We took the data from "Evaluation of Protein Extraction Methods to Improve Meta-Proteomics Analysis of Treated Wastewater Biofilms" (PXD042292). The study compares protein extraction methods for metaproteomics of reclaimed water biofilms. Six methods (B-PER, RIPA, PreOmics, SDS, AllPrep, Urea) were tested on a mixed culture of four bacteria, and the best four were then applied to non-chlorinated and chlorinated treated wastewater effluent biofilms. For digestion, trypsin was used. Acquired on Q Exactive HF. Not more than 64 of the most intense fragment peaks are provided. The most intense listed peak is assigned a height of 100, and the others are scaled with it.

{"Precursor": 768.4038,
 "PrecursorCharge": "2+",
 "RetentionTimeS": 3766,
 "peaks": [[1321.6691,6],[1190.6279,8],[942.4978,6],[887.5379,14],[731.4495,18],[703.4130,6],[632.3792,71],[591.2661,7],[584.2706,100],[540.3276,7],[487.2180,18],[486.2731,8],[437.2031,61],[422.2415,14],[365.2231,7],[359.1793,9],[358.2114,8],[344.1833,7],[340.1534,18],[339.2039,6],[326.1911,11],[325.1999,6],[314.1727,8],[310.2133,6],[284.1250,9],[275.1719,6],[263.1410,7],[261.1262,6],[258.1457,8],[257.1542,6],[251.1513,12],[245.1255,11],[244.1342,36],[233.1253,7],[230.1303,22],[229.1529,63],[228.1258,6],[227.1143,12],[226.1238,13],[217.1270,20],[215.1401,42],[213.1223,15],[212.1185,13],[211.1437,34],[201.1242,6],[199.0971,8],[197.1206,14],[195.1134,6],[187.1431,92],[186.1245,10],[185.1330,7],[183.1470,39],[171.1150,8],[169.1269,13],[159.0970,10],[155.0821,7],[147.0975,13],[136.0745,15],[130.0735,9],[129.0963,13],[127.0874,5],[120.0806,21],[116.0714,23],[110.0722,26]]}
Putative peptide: TIMGDMGVVPLFQK (99%)
Elemental formula: C69H114N16O19S2; Precursor mass error: +2.8 ppm; Explained intensity: 29%; Backbone bonds with an ion: 7 of 13
Annotated peaks: 187.1431 (a(2)), 632.3792 (y(5)), 215.1401 (b(2)), 120.0806 (Imm-F), 731.4495 (y(6)), 887.5379 (y(8)), 422.2415 (y(3)), 358.2114 (int. PLF), 1190.6279 (y(11)), 486.2731 (int. PLFQ), 258.1457 (y(2)-NH3), 1321.6691 (y(12)), 310.2133 (int. VPL), 275.1719 (y(2))